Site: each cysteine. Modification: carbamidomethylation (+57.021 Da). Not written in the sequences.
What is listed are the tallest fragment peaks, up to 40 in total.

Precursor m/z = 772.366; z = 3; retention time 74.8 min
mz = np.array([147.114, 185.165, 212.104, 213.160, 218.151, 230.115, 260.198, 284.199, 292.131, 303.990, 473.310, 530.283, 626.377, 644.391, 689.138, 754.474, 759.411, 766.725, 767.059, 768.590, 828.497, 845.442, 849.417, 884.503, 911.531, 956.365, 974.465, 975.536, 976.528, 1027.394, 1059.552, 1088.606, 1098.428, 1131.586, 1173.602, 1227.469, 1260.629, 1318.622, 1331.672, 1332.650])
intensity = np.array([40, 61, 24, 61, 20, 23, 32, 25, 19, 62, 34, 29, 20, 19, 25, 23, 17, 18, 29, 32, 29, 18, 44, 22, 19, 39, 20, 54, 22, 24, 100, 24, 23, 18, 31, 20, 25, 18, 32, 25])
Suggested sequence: NPGVGN[+0.9840]GDDEAAELM[+15.9949]QQVNVLK
Reliability: very likely
PTMs: deamidation on N6 and oxidation on M15
Bond coverage: 11 of 21
From protein: Microtubule-associated protein RP/EB family member 1 (MAPRE1, Q3ZBD9)
Organism: Bos taurus
Stretches of unproven order: N1-P2, G3-V4, G5-E10, Q16-V18, N19-V20
Fragment annotation: 975.536 y8, 147.114 y1, 956.365 b10, 473.310 y4, 260.198 y2, 828.497 y7, 1088.606 y9, 212.104 b2, 1027.394 b11, 1098.428 b12, 974.465 y18²⁺, 1227.469 b13, 911.531 y8-CH4SO

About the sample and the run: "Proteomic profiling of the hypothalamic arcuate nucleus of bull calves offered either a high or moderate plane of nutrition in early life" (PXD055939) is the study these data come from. The biological source of the sample is Bos taurus. Recorded for this sample: material: hypothalamic arcuate nucleus. Cleavage enzyme: trypsin. Instrument used: Q Exactive HF. Fragmentation used: HCD.